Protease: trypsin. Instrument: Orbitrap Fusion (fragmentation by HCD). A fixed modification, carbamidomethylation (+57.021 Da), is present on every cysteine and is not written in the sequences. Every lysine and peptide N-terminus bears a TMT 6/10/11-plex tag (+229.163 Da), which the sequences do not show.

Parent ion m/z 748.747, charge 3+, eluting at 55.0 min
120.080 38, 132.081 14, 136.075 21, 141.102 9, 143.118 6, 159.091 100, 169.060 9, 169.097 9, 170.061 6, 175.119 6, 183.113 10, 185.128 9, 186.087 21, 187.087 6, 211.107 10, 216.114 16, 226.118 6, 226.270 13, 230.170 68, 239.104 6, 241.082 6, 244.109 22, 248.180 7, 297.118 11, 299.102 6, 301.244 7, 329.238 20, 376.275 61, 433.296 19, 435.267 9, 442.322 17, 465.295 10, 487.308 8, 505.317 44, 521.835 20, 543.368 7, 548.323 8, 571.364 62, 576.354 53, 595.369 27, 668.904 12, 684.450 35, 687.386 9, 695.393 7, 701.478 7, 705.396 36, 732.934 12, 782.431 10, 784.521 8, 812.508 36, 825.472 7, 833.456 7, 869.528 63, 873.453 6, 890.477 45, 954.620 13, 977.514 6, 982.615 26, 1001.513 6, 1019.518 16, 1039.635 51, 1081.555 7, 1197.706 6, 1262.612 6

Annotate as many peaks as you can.
imm. W 159.091
cleaved tag 230.170
b6 869.528
b3 571.364
y1 376.275
y3 576.354
b8 1039.635
y6 890.477
y2 505.317
b5 812.508
y4 705.396
b4 684.450
b7 982.615
int(GW) 244.109
int(QG) 186.087
b1 329.238
b2 442.322
y7 1019.518
int(GW-28) 216.114
a7 954.620
y4-18 687.386
y2-18 487.308
y5 833.456
a1 301.244
a3 543.368
y6-17 873.453
y7-18 1001.513
y9 1262.612

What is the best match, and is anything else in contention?
VLELQGLGWEGQEAEK
How sure: 99%